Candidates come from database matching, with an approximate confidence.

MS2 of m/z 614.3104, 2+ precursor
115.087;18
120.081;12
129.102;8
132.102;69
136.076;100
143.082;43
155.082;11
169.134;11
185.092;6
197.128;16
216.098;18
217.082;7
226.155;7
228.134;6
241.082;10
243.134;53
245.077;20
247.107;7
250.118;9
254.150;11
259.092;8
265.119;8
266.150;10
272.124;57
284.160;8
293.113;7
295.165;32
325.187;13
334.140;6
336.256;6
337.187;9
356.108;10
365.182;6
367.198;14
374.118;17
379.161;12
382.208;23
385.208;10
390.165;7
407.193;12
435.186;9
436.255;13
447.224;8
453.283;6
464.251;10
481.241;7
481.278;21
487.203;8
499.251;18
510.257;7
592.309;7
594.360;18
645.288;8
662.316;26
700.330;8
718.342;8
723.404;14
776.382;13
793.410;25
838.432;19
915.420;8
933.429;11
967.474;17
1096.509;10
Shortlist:
#1 GPVQVLEDEEL - 0.99
Modifications: none
Mass error: +2.6 ppm
Bond coverage: 9 of 10
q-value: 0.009
Organism: Homo sapiens
Observed mass: 1226.606 Da
Stretches of unproven order: G1-P2
Annotation:
132.102 → y1
155.082 → b2
226.155 → a3
243.134 → y2-H2O
254.150 → b3
325.187 → internal-PVQ
356.108 → internal-EDE-H2O
365.182 → b4-NH3
374.118 → internal-EDE
382.208 → b4
453.283 → a5
464.251 → b5-NH3
481.278 → b5
487.203 → y4-H2O
594.360 → b6
723.404 → b7
838.432 → b8
967.474 → b9
1096.509 → b10

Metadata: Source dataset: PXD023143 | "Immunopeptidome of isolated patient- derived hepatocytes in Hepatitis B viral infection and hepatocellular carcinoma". Origin (species): Homo sapiens. Experimental condition: extract: HLA-I bound peptides (immunoprecipitation). The peptides under study were measured in the absence of a protease digestion step. Recorded with HCD fragmentation (instrument: Orbitrap Fusion Lumos).